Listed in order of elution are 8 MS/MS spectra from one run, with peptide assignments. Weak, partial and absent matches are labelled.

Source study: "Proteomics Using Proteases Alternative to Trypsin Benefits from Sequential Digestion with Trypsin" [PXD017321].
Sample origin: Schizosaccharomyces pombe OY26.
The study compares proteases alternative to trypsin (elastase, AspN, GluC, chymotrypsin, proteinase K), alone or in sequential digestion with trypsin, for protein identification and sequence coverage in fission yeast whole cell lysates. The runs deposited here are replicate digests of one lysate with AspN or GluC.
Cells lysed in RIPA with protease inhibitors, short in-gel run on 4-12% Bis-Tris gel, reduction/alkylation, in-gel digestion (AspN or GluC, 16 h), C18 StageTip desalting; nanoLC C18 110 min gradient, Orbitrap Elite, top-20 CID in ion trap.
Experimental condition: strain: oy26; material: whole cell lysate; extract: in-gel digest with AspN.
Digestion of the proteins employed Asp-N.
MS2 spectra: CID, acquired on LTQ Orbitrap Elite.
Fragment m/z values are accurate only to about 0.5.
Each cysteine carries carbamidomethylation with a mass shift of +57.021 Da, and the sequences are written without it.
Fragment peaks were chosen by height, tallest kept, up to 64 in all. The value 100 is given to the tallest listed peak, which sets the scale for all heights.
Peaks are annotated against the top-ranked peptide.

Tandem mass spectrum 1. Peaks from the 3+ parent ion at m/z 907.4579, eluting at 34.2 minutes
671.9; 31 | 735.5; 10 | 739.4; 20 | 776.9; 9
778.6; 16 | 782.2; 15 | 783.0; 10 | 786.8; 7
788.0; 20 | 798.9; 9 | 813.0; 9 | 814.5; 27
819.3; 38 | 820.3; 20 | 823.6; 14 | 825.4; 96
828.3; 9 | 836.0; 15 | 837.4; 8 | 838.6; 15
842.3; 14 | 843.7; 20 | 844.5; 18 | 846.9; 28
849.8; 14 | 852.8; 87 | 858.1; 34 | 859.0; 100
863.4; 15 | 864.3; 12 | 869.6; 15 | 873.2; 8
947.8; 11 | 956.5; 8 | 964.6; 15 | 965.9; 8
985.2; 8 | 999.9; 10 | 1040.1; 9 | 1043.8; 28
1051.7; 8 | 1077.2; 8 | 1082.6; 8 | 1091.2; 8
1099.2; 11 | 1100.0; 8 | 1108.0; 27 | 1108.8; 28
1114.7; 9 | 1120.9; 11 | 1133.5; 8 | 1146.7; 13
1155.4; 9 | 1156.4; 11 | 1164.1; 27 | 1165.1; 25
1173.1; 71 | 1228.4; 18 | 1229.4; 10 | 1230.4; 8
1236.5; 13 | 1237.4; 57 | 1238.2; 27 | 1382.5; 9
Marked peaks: 819.3 (y15^2), 842.3 (b14^2), 947.8 (y17^2), 964.6 (b17^2), 1043.8 (b19^2), 1077.2 (y19^2), 1108.0 (b20^2), 1120.9 (y20^2)
Interpretation: DMFSSMKKKKKSKKSSASAEEQTE [confident]
Chemical formula: C113H194N32O41S2
Source protein: Probable eukaryotic translation initiation factor 2 subunit beta (tif212, P56329)

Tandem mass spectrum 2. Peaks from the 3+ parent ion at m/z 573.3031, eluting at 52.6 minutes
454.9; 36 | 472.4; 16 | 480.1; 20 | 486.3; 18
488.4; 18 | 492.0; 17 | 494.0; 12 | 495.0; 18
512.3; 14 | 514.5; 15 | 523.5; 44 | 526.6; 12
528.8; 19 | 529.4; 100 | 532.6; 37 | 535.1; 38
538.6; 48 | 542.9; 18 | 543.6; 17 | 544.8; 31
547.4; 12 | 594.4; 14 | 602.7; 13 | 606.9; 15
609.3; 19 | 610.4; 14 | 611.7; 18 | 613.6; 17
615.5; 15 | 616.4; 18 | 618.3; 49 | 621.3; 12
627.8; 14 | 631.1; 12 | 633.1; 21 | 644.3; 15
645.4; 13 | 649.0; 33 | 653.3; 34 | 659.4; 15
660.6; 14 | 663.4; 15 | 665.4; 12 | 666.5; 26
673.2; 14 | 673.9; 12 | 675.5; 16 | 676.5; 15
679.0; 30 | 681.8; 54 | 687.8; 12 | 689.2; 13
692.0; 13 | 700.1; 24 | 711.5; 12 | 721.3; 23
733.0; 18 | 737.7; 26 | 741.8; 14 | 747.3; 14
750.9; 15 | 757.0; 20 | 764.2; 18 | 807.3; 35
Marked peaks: 472.4 (b4), 538.6 (b14^3), 737.7 (y13^2), 747.3 (y7), 807.3 (b14^2)
Interpretation: DEKVKELENANKTLS [confident]
Chemical formula: C72H124N20O28
Source protein: GRIP and coiled-coil domain-containing protein C365.11 (SPBC365.11, Q9Y7X7)

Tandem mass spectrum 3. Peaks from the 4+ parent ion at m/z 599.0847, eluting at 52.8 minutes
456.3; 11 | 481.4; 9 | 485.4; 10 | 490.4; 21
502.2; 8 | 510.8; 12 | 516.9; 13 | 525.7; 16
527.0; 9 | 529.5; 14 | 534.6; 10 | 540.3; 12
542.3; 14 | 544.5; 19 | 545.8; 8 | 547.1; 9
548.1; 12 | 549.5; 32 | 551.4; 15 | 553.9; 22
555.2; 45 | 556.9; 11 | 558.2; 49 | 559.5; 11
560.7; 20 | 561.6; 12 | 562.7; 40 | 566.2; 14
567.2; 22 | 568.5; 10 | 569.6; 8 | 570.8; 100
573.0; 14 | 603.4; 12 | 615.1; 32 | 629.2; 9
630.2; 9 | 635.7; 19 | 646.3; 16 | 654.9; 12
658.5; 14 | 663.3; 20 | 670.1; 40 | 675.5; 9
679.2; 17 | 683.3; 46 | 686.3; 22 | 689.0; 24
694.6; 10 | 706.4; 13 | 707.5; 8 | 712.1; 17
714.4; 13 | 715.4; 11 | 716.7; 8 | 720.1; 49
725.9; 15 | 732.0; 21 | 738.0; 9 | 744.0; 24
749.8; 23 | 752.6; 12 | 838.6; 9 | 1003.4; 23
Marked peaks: 490.4 (y4), 555.2 (b15^3), 566.2 (y10^2), 603.4 (y5), 615.1 (y11^2), 686.3 (b6), 752.6 (y13^2), 1003.4 (y9)
Interpretation: DSQKKVGFFKPKSNAQLTKLE [confident]
Chemical formula: C108H177N29O32
Source protein: Probable Rho-GTPase-activating protein 7 (rga7, O94466)

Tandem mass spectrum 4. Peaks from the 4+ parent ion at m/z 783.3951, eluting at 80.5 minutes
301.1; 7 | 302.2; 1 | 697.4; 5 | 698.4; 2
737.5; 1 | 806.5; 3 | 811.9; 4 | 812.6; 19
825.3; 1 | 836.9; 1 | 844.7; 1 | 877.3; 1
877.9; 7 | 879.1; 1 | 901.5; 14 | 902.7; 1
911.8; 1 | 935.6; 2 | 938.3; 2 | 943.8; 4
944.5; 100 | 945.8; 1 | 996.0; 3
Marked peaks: 301.1 (y3), 697.4 (y7), 698.4 (y7 isotope), 901.5 (b17^2 or b25^3), 944.5 (b26^3)
Interpretation: DKQLAAVFHTHGGPENVKFEEVPVAEPGQ [tentative]

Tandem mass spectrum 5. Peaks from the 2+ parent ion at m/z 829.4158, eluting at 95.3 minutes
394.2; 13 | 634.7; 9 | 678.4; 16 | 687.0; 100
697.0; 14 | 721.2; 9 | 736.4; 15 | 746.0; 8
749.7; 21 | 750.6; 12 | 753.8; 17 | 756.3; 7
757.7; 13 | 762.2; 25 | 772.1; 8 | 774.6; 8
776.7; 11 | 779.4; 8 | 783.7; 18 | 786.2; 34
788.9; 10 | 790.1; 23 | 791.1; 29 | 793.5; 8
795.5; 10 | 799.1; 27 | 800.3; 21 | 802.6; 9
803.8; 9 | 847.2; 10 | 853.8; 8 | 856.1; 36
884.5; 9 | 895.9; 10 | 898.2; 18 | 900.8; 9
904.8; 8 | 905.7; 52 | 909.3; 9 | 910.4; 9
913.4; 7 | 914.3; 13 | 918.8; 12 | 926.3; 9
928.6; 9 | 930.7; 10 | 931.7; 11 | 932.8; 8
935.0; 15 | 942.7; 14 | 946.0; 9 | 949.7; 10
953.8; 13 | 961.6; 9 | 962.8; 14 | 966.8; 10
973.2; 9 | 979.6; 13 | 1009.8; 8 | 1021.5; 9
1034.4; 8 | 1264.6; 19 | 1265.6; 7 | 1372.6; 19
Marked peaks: 394.2 (y3), 678.4 (y6), 687.0 (y12^2), 721.2 (b7-17), 736.4 (y13^2), 772.1 (y14^2), 1034.4 (y9), 1264.6 (b12), 1265.6 (b12 isotope), 1372.6 (y12)
Interpretation: DAVPIQNLENAVKCS [confident]
Chemical formula: C69H116N20O25S
Source protein: Uncharacterized protein P11E10.01 (SPAP11E10.01, Q9HDZ0)

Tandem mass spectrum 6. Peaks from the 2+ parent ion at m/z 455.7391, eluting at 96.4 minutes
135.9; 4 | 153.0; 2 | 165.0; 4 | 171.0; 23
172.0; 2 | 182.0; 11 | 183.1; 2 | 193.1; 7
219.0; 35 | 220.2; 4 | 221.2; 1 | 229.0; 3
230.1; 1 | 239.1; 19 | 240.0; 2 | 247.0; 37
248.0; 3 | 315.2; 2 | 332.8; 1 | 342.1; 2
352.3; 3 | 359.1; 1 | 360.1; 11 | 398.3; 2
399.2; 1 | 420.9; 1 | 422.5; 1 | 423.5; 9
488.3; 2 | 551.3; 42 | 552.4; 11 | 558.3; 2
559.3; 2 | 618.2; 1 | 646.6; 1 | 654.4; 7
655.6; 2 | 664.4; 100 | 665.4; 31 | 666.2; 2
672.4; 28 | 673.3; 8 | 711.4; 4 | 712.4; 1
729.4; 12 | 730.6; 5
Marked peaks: 182.0 (y1), 219.0 (a2), 229.0 (b2-18), 239.1 (y2), 247.0 (b2), 352.3 (y3), 360.1 (b3), 551.3 (y5), 552.4 (y5 isotope), 654.4 (b6-18), 664.4 (y6), 665.4 (y6 isotope), 672.4 (b6), 673.3 (b6 isotope), 711.4 (b7-18), 729.4 (b7)
Interpretation: DMLKALGY [confident]
Chemical formula: C41H67N9O12S
Source protein: Small ribosomal subunit protein eS17B (rps1702, Q9P7J6)

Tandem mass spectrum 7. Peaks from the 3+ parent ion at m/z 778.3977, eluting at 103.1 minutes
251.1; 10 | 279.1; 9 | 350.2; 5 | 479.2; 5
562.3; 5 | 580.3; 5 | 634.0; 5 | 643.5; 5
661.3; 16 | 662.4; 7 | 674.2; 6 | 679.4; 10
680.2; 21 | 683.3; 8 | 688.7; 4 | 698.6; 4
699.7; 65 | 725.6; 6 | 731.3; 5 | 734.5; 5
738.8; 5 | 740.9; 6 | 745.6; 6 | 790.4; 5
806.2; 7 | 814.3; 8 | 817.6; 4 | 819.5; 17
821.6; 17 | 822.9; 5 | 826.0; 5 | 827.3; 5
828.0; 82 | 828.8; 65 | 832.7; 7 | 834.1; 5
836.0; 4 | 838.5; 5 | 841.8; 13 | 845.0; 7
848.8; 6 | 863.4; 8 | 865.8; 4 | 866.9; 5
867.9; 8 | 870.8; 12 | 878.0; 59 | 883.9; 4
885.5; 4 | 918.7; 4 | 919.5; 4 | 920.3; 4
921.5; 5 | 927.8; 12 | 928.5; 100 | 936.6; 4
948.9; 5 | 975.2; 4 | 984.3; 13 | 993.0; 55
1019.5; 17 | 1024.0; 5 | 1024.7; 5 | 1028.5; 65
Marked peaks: 251.1 (a2), 279.1 (b2), 350.2 (b3), 479.2 (b4), 562.3 (b5-18), 580.3 (b5), 643.5 (y6), 661.3 (b6-18), 662.4 (b6-18 isotope), 679.4 (b6), 699.7 (y12^2), 790.4 (b7-18), 828.0 (y14^2), 927.8 (y16^2), 993.0 (y17^2 or b17-18^2), 1019.5 (y18-18^2 or y18-17^2), 1028.5 (y18^2 or b18-18^2)
Interpretation: DYAETVEQPEVWSRLAKAQL [fairly confident]
Chemical formula: C104H161N27O34
Source protein: Probable clathrin heavy chain (chc1, Q10161)

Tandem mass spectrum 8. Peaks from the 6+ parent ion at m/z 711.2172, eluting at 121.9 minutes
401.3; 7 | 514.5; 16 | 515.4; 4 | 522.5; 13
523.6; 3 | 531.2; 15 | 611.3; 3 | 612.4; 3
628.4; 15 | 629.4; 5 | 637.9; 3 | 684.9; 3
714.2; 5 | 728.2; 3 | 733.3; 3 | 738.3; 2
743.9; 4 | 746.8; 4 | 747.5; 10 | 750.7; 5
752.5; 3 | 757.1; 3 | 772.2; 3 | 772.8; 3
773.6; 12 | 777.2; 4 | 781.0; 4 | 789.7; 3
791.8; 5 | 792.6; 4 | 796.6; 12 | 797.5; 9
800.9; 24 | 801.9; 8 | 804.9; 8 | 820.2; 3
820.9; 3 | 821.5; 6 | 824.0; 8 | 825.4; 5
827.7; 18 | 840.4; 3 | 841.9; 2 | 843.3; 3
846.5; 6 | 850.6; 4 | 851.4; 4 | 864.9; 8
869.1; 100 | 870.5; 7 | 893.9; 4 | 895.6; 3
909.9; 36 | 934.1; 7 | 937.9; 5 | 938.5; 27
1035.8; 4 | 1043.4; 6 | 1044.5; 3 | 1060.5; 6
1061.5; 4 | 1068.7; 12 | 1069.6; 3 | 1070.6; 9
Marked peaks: 401.3 (y3), 514.5 (y4), 515.4 (y4 isotope), 531.2 (y9^2), 628.4 (y5), 629.4 (y5 isotope), 733.3 (b7), 773.6 (y6-18), 1060.5 (y9), 1061.5 (y9 isotope), 1068.7 (b29^3)
Interpretation: TKDAESTMTVGTYLAQRLVEIGIKNHFVVPGDYNLRLL [fairly confident]
Chemical formula: C191H309N51O57S
Source protein: Probable pyruvate decarboxylase Pdc101 (pdc101, Q92345)